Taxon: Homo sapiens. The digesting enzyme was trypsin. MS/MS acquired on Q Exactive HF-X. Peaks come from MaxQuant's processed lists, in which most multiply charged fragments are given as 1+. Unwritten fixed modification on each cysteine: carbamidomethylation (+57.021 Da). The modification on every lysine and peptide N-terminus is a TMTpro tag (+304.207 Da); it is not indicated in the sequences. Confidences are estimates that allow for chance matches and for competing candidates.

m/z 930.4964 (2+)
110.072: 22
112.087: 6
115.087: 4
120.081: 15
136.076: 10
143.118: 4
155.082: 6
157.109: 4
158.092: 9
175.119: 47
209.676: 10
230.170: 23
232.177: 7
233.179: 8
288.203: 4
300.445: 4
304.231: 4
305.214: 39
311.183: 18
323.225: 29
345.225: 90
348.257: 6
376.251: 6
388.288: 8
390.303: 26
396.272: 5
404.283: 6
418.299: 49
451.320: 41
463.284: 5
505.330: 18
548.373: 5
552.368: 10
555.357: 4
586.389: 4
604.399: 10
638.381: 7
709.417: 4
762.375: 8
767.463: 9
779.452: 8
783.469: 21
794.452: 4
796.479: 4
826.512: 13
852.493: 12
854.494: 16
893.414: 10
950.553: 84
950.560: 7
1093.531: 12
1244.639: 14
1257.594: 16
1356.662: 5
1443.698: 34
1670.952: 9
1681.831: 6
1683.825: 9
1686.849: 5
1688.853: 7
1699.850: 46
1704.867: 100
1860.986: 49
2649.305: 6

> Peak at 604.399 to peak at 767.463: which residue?
The spacing comes out at 163.064. That corresponds to tyrosine (Y), residue mass 163.063.

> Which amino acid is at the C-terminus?
R, arginine.

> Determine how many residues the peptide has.
15 amino acid residues.

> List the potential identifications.
ISVYSIMGGSTDGLR
P(correct): 0.99

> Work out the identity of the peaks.
- y3, 345.225
- b1, 418.299
- y1, 175.119
- tag ion, 305.214
- a1, 390.303
- b2, 505.330
- b5, 854.494
- y11, 1093.531
- b3, 604.399
- Y immonium, 136.076
- y9, 893.414
- y1-NH3, 158.092
- b4, 767.463
- y8, 762.375
- R-NH3 immonium, 112.087
- b3-H2O, 586.389
- y2, 288.203
- y1-H2O, 157.109

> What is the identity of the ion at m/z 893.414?
The m/z 893.414 peak is y9, meaning the last 9 residues (MGGSTDGLR), charge 1+.

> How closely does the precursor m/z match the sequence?
A theoretical m/z of 930.4964 puts the error at 0.0 ppm.

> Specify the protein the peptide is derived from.
Protein transport protein Sec31A (SEC31A, O94979), residues 328 to 342.